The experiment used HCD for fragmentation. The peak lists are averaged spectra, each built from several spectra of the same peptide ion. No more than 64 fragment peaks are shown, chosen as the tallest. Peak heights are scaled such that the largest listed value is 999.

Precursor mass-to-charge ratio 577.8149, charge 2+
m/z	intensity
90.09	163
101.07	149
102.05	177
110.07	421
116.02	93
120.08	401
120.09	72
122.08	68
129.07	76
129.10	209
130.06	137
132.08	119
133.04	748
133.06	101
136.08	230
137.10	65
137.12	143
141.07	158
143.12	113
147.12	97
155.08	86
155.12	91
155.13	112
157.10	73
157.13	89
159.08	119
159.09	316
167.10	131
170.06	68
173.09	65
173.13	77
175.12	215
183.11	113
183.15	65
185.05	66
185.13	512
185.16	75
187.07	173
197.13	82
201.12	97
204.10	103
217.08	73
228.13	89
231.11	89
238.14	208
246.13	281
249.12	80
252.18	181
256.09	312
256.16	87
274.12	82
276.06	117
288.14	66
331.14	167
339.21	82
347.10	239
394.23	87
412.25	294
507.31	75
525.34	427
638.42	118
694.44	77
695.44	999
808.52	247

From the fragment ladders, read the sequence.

The uncharged mass of the precursor at m/z 577.8149 (2+) is 1153.615 Da.

y ladder (C-terminus first), start = water + proton (19.018):
y1 185.13: +166.11 = R(+10.01)
y2 256.16: +71.03 = A
y 412.25: +156.09 = tentatively R, or G + V, order unknown
y 525.34: +113.09 = L/I
y 638.42: +113.08 = L/I
y 695.44: +57.02 = G
y 808.52: +113.08 = L/I
The whole peptide (MH+) lies 346.10 above the last y ion, matching an open gap

b series, read from the N-terminus, beginning at a proton (1.007):
b 187.07: +186.06 = tentatively W, or A + D, or E + G, order unknown
b 347.10: +160.03 = tentatively C + G, order unknown

Sequence with mass gaps: {186.06}{160.03}LGLL{156.09}AR(+10). Each L may be isoleucine.

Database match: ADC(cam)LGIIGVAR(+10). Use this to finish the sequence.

AD accounts for the 186.06 gap (calc. 186.064).
C(cam) accounts for the 160.03 gap (calc. 160.031).
GV accounts for the 156.09 gap (calc. 156.090).
Total: 1153.615 Da calculated, 1153.615 Da from the precursor.

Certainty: firm, 99%
Peaks accounted for: C(cam) immonium (133.04) | a2 (159.08) | y1 (185.13) | b2 (187.07) | internal GVA (228.13) | y2 (256.16) | internal C(cam)LG (331.14) | b3 (347.10) | y4 (412.25) | y5 (525.34) | y6 (638.42) | y7 (695.44) | y8 (808.52)